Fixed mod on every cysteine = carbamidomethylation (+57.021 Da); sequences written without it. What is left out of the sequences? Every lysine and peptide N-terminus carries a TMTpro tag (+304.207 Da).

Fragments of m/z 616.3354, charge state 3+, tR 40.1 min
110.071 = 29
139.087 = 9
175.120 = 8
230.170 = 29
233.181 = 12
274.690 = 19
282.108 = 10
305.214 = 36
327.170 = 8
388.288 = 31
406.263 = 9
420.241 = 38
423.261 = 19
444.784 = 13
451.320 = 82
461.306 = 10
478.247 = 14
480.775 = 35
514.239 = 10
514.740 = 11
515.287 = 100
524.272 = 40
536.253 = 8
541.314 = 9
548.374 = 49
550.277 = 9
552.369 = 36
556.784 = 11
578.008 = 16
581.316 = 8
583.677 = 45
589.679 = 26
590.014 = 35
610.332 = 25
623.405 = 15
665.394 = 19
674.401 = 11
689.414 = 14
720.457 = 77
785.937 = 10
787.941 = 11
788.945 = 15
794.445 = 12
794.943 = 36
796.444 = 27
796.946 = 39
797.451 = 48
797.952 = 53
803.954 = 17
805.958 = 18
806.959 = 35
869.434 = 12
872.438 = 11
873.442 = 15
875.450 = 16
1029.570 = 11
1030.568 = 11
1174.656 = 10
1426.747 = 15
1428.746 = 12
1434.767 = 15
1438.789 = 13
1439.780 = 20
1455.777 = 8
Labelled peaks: 305.21 is intact tag, 420.24 is b(1)+, 423.26 is b(5)++, 451.32 is y(1)+, 480.78 is b(6)++, 515.29 is b(7)-H3PO4++, 552.37 is y(2)+, 583.68 is precursor-H3PO4+++, 610.33 is precursor-H2O+++, 623.41 is y(3)+, 665.39 is y(10)-H3PO4++, 689.41 is b(4)+, 720.46 is y(4)+, 1029.57 is b(7)-H3PO4+, 1030.57 is b(7)-H3PO4+ isotope
Best match: DLGVRDS[Phospho]PATK
Confidence: secure
Other possibilities: none
Calculated monoisotopic mass: 1845.9847 Da
Matched intensity: 38%
Bond coverage: 8 of 10
Species: Homo sapiens
Specificity: one end was not made by the enzyme
Order taken from the database: L2-V4

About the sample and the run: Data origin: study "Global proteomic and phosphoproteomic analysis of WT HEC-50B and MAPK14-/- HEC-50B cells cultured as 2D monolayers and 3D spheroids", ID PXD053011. Source organism: Homo sapiens. Sample details: strain: HEC-50B; material: cells; time: 12 days culture; extract: phosphopeptides (Fe-NTA enrichment); mixed conditions: wild type and MAPK14 knockout, 2D monolayer and 3D spheroid; fraction: 4. Protein digestion was performed with trypsin. Acquisition details: instrument Orbitrap Exploris 480, fragmentation HCD.